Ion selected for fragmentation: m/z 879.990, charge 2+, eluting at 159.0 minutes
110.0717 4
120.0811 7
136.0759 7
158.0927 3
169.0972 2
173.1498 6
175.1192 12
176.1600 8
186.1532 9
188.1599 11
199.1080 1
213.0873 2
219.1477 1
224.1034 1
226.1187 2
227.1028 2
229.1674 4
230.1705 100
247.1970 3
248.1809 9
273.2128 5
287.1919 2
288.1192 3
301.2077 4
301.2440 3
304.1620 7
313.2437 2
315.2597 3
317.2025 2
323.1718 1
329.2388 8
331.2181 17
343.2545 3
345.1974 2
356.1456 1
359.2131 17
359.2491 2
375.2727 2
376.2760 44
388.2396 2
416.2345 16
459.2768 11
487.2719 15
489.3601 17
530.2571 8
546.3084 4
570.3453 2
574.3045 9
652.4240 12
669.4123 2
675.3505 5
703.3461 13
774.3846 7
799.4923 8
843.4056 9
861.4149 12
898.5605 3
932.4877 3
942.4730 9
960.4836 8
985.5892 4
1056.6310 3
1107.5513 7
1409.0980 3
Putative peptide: [+229.1629]-EGASEASVFYLK[+229.1629], probability 0.99
Chemical formula: C75[13C]8H129N15[15N]2O24 | Matched intensity: 72% | Bonds covered: 11 of 11 | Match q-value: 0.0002 | Precursor neutral mass: 1757.965 Da
Peak labels:
- 230.1705: tag ion
- 376.2760: y(1)
- 331.2181: a(1)
- 359.2131: b(1)
- 489.3601: y(2)
- 416.2345: b(2)
- 487.2719: b(3)
- 703.3461: b(5)
- 861.4149: b(7)
- 652.4240: y(3)
- 459.2768: a(3)
- 942.4730: b(8)-H2O
- 574.3045: b(4)
- 843.4056: b(7)-H2O
- 799.4923: y(4)
- 960.4836: b(8)
- 1107.5513: b(9)
- 120.0811: immonium F
- 136.0759: immonium Y
- 774.3846: b(6)
- 675.3505: a(5)
- 985.5892: y(6)
- 546.3084: a(4)
- 932.4877: a(8)
- 288.1192: int(ASE)
- 898.5605: y(5)
- 1056.6310: y(7)
- 388.2396: a(2)
- 359.2491: y(1)-NH3

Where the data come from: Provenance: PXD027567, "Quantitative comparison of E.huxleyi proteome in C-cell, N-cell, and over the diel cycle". Sample organism: Emiliania huxleyi. Digestion protease: trypsin. Precursors were fragmented using HCD; instrument: Q Exactive HF.